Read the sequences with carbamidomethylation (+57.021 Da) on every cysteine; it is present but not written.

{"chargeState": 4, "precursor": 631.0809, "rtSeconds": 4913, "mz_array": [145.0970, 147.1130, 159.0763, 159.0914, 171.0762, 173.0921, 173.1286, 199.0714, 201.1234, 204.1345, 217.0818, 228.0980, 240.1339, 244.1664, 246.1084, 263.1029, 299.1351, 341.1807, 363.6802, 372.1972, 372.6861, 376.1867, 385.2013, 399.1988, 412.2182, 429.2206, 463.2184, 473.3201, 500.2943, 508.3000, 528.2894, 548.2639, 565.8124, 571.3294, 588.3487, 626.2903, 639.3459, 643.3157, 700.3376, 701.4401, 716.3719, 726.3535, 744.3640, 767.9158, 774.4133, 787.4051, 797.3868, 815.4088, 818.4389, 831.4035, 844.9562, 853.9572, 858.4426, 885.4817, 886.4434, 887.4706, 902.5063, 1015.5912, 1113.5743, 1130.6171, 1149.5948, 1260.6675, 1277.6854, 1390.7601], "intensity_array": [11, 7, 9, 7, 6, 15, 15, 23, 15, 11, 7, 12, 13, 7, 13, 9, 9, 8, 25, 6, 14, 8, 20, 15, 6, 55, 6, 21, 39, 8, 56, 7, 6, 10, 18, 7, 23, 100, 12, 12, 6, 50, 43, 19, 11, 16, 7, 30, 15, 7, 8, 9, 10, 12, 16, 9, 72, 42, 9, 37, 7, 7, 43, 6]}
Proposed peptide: RGTGGVDTAATGSIFDISNLDRLGK, probability 0.99
Chemical formula: C106H177N33O38
Monoisotopic mass: 2520.2932 Da
Precursor mass error: +0.5 ppm
Explained intensity: 86%
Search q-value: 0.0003
Source protein: Creatine kinase U-type, mitochondrial (CKMT1B, A0A9L0RPV2)
Taxon: Equus caballus
Residues whose order the peaks leave open: R1-G4, G12-S13, S18-L20, R22-L23
Marked peaks: 147.1130 y1; 204.1345 y2; 473.3201 y4; 588.3487 y5; 902.5063 y8; 1015.5912 y9; 508.3000 y9++; 1130.6171 y10; 565.8124 y10++; 1277.6854 y11; 639.3459 y11++; 1390.7601 y12; 767.9158 y14++; 818.4389 y15++; 853.9572 y16++; 372.1972 b4; 429.2206 b5; 528.2894 b6; 643.3157 b7; 744.3640 b8; 372.6861 b8++; 815.4088 b9; 886.4434 b10; 885.4817 y8-NH3; 1260.6675 y11-NH3; 844.9562 y16-H2O++; 626.2903 b7-NH3; 726.3535 b8-H2O; 363.6802 b8-H2O++; 797.3868 b9-H2O; 399.1988 b9-H2O++; 500.2943 a6; 716.3719 a8; 787.4051 a9; 858.4426 a10; 145.0970 int. TA-CO; 159.0763 int. GT; 173.0921 int. TA; 173.1286 int. SI-CO; 199.0714 int. DT-H2O; 201.1234 int. SI; 217.0818 int. DT; 228.0980 int. TGS-H2O; 246.1084 int. TGS; 263.1029 int. FD; 376.1867 int. IFD; 463.2184 int. SIFD

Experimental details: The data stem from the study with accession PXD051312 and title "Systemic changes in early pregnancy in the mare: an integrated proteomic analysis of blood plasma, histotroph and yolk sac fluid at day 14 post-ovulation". The sample derives from Equus caballus. Cleavage enzyme: trypsin. Dissociation method: HCD.